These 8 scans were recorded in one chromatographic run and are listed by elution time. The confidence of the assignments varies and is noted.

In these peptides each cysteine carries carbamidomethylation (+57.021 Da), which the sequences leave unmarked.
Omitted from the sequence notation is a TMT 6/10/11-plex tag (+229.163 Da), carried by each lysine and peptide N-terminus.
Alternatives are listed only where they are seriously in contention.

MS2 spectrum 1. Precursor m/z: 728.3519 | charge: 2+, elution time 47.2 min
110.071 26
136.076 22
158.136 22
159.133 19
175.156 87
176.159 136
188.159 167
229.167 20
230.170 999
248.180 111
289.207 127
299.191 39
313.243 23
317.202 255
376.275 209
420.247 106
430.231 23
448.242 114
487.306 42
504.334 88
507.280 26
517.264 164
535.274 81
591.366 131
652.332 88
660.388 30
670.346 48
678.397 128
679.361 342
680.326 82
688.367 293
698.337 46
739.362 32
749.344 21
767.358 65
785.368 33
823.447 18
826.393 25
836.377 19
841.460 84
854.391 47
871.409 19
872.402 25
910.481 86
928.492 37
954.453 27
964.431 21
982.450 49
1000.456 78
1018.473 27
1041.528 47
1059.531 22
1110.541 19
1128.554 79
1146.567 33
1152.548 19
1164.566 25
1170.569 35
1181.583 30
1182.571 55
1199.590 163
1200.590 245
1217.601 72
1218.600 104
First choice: SMS[+79.9663]YSSQK
Posterior probability: 70%
Alternatives: SMSYS[+79.9663]SQK (25%); SMSYSS[+79.9663]QK (5%)
The peaks do not settle the modification site.
Source protein: Palmitoyltransferase ZDHHC5 (ZDHHC5, Q9C0B5)
Residues: 634-641
Labelled peaks (top candidate):
136.08  Imm-Y
230.17  whole tag
289.21  a1
317.20  b1
376.28  y1
420.25  a2
430.23  b2-18
448.24  b2
487.31  y2-17
504.33  y2
517.26  b3-98
591.37  y3
660.39  y4-18
678.40  y4
679.36  p-98^2
680.33  b4-98
767.36  b5-98
823.45  y5-18
841.46  y5
854.39  b6-98
910.48  y6-98
982.45  b7-98
1041.53  y7-98

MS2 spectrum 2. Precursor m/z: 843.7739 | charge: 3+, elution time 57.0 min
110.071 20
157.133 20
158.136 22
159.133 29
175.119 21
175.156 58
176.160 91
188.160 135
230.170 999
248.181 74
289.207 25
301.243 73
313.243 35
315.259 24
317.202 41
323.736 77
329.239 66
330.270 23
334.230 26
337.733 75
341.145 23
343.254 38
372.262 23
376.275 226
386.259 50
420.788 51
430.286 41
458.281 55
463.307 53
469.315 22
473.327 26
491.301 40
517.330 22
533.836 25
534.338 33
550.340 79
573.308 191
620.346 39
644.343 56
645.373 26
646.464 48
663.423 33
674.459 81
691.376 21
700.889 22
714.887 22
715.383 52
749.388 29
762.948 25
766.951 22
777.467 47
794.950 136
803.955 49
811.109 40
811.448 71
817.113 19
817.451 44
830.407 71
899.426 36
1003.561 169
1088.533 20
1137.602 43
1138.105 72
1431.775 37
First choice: VEDAADS[+79.9663]ATKPENLSSK
Posterior probability: 90%
Alternatives: VEDAADSAT[+79.9663]KPENLSSK (10%)
The peaks do not settle the modification site.
Chemical formula: C96[13C]12H181N23[15N]3O40P
Source protein: Proliferation marker protein Ki-67 (MKI67, P46013)
Residues: 405-421
Labelled peaks (top candidate):
230.17  whole tag
301.24  a1
329.24  b1
341.15  int PEN
376.28  y1
430.29  a2
458.28  b2
463.31  y2
550.34  y3
573.31  b3
644.34  b4
663.42  y4
714.89  b10-98^2
715.38  b5
766.95  y10^2
777.47  y5
811.11  p-98^3
811.45  p-98^3 13C
830.41  b6
899.43  b7-98
1003.56  y7

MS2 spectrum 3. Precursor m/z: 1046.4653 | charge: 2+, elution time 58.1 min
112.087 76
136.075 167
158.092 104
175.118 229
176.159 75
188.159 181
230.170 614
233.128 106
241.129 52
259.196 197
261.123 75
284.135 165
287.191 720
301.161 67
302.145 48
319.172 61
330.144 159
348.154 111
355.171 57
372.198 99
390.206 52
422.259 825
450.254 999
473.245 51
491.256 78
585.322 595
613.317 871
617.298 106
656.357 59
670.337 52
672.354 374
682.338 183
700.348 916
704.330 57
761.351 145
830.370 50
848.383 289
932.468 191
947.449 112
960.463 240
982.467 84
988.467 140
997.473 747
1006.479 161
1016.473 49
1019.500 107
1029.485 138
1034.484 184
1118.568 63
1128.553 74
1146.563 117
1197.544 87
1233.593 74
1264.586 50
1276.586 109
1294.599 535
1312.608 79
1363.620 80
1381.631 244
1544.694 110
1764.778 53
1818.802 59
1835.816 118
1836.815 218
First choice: GYYSPYSVSGSGS[+79.9663]TAGSR
Posterior probability: 65%
Alternatives: GYYSPYSVSGS[+79.9663]GSTAGSR (35%)
The peaks do not settle the modification site.
Source protein: Plectin (PLEC, Q15149)
Residues: 4610-4627
Labelled peaks (top candidate):
112.09  Imm-R-17
136.08  Imm-Y
158.09  y1-17
175.12  y1
230.17  whole tag
233.13  int PY-28
259.20  a1
261.12  int PY
287.19  b1
301.16  y3-18
302.15  y3-17
319.17  y3
330.14  int YSP-18
348.15  int YSP
372.20  y4-18
390.21  y4
422.26  a2
450.25  b2
473.25  y5-18
491.26  y5
585.32  a3
613.32  b3
617.30  y7-98
672.35  a4
682.34  b4-18
700.35  b4
704.33  y8-98
761.35  y9-98
848.38  y10-98
932.47  a6
947.45  y11-98
960.46  b6
997.47  p-98^2
1029.49  b7-18
1034.48  y12-98
1118.57  a8
1128.55  b8-18
1146.56  b8
1197.54  y13-98
1233.59  b9
1294.60  y14-98
1381.63  y15-98
1544.69  y16-98

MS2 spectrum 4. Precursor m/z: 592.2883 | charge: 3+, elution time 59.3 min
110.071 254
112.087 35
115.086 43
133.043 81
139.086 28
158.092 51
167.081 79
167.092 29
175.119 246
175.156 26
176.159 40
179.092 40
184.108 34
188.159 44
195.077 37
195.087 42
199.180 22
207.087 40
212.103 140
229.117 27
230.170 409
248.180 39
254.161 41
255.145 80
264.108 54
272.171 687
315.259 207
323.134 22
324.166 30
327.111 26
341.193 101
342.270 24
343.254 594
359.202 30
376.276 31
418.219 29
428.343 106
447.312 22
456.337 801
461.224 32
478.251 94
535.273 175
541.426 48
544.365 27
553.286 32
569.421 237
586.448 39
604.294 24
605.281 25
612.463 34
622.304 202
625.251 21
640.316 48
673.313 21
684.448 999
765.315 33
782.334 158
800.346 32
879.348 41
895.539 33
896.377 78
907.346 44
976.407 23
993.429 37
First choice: LLIDPNCSGHS[+79.9663]PR
Posterior probability: 95%
Chemical formula: C69[13C]4H121N21[15N]O25PS
Source protein: Microprocessor complex subunit DGCR8 (DGCR8, Q8WYQ5)
Residues: 85-97
Labelled peaks:
110.07  Imm-H
112.09  Imm-R-17
133.04  Imm-C(cam)
158.09  y1-17
167.09  int GH-28
175.12  y1
184.11  int PN-28
195.09  int GH
212.10  int PN
229.12  int ID
230.17  whole tag
254.16  y2-18
255.15  y2-17
272.17  y2
315.26  a1
341.19  y3-98
343.25  b1
428.34  a2
456.34  b2
478.25  y4-98
535.27  y5-98
541.43  a3
569.42  b3
622.30  y6-98
684.45  b4
782.33  y7-98
895.54  b6
896.38  y8-98
993.43  y9-98

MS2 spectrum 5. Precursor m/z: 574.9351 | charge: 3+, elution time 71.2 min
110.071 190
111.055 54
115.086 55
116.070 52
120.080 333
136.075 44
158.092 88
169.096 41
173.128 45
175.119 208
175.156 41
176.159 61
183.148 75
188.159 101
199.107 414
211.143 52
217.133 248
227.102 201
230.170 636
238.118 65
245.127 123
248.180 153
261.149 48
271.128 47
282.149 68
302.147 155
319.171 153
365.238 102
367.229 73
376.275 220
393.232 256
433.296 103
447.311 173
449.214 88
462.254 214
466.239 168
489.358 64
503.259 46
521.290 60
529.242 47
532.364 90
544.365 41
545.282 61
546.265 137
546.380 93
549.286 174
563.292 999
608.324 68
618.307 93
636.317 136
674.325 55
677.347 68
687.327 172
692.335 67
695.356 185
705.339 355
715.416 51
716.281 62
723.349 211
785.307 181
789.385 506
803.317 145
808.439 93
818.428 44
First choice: YS[+79.9663]SSSIPEPFGSR
Posterior probability: 80%
Alternatives: YSS[+79.9663]SSIPEPFGSR (15%)
The peaks do not settle the modification site.
Source protein: RelA-associated inhibitor (PPP1R13L, Q8WUF5)
Residues: 70-82
Labelled peaks (top candidate):
120.08  Imm-F
136.08  Imm-Y
158.09  y1-17
175.12  y1
183.15  int IP-28
199.11  int PE-28
211.14  int IP
217.13  int PF-28
227.10  int PE
230.17  whole tag
245.13  int PF
282.15  y5^2
302.15  y3-17
319.17  y3
365.24  a1
393.23  b1
449.21  y4-17
462.25  b2-98
466.24  y4
545.28  y5-18
546.27  y5-17
549.29  b3-98
563.29  y5
636.32  b4-98
674.33  y6-18
692.34  y6
716.28  b4-18
723.35  b5-98
789.39  y7
803.32  b5-18

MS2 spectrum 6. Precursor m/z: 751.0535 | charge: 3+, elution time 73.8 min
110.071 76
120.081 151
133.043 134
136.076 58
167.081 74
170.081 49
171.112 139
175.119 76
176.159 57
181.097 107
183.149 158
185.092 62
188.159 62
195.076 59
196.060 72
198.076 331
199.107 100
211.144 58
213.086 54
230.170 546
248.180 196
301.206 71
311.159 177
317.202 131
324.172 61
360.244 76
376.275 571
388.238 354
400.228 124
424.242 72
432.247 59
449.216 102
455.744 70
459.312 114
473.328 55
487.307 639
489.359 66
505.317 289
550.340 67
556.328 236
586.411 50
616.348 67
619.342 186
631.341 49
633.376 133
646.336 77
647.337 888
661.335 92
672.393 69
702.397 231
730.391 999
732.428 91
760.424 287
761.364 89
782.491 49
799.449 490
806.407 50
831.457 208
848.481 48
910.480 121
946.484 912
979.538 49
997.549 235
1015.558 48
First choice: SAVCIADPLPTPS[+79.9663]QEK
Posterior probability: 99%
Chemical formula: C89[13C]8H162N21[15N]2O33PS
Source protein: Ribonucleases P/MRP protein subunit POP1 (POP1, Q99575)
Residues: 355-370
Labelled peaks:
133.04  Imm-C(cam)
171.11  int AV
181.10  int PT-18
183.15  int PL-28
185.09  int DP-28
199.11  int PT
211.14  int PL
213.09  int DP
230.17  whole tag
317.20  b1
360.24  a2
376.28  y1
388.24  b2
400.23  y5-98^2
449.22  y5^2
459.31  a3
487.31  b3
505.32  y2
616.35  y3-17
619.34  a4
633.38  y3
647.34  b4
702.40  y4-98
732.43  a5
760.42  b5
799.45  y5-98
831.46  b6
946.48  b7
997.55  y7-98

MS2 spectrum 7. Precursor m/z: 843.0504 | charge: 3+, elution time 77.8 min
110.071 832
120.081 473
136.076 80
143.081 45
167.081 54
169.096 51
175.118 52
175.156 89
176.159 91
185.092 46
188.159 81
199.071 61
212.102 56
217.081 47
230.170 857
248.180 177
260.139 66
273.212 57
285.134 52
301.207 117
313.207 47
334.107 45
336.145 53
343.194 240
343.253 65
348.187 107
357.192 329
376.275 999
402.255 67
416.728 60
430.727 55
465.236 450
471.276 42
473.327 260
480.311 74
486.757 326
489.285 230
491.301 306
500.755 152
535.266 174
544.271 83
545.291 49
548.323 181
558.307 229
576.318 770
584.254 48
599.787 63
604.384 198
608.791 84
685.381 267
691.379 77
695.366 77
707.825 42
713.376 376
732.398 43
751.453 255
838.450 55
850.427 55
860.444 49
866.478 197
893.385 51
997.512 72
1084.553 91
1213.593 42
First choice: ATSSHFS[+79.9663]ASEESMDFLDK
Posterior probability: 99%
Chemical formula: C100[13C]8H166N23[15N]2O40PS
Source protein: MYND-type zinc finger-containing chromatin reader ZMYND8 (ZMYND8, Q9ULU4)
Residues: 454-471
Labelled peaks:
110.07  Imm-H
120.08  Imm-F
199.07  int SE-18
217.08  int SE
230.17  whole tag
273.21  a1
285.13  int HF
301.21  b1
334.11  int SMD
348.19  b5-18^2
357.19  b5^2
376.28  y1
402.26  b2
430.73  b6^2
465.24  b7-98^2
471.28  b3-18
489.29  b3
491.30  y2
500.76  b8-98^2
544.27  b9-98^2
548.32  a4
558.31  b4-18
576.32  b4
584.25  b9-18^2
604.38  y3
608.79  b10-98^2
685.38  a5
695.37  b5-18
713.38  b5
751.45  y4
860.44  b6
866.48  y5
997.51  y6
1084.55  y7
1213.59  y8

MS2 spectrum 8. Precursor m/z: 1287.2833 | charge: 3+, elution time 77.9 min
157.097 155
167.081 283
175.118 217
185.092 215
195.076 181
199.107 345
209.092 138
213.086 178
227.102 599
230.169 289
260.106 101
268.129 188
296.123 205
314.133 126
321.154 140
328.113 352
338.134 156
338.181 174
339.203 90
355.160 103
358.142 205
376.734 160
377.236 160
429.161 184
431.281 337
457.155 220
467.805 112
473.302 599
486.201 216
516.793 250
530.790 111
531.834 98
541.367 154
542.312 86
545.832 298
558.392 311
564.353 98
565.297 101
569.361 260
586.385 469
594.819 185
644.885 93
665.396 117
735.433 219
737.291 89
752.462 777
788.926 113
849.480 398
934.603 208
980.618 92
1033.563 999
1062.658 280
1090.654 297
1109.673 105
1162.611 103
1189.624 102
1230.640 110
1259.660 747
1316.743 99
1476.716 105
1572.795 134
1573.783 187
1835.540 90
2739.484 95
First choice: SRIPS[+79.9663]PLQPEMQGTPDDEPSEPEPSPSTLIYR
Posterior probability: 90%
Chemical formula: C161[13C]4H261N41[15N]O60PS
Source protein: Protein lin-37 homolog (LIN37, Q96GY3)
Residues: 178-209
Labelled peaks:
157.10  int PS-28
167.08  int PS-18
175.12  y1
185.09  int PS
199.11  int TP
209.09  int PE-18
213.09  int PD
227.10  int PE
230.17  whole tag
260.11  int MQ
296.12  int TPD-18
314.13  int TPD
321.15  y2-17
328.11  int PDD
338.18  y2
339.20  int PLQ
355.16  int QPE
358.14  int PEM
376.73  b5-98^2
429.16  int TPDD
457.16  int PDDE
473.30  b2
486.20  int QPEM
530.79  b7^2
545.83  b8-98^2
558.39  a3
564.35  y4
565.30  int PLQPE
569.36  b3-17
586.39  b3
594.82  b8^2
665.40  y5
752.46  b5-98
849.48  y7
1033.56  y9
1090.65  b8-98
1162.61  y10
1259.66  y11
1316.74  b10-98
1572.80  y14

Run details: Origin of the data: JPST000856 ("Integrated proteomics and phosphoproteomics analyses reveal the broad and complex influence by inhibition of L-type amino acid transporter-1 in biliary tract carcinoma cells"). The specimen is from Homo sapiens. Protease: trypsin. For these measurements the instrument was Q Exactive.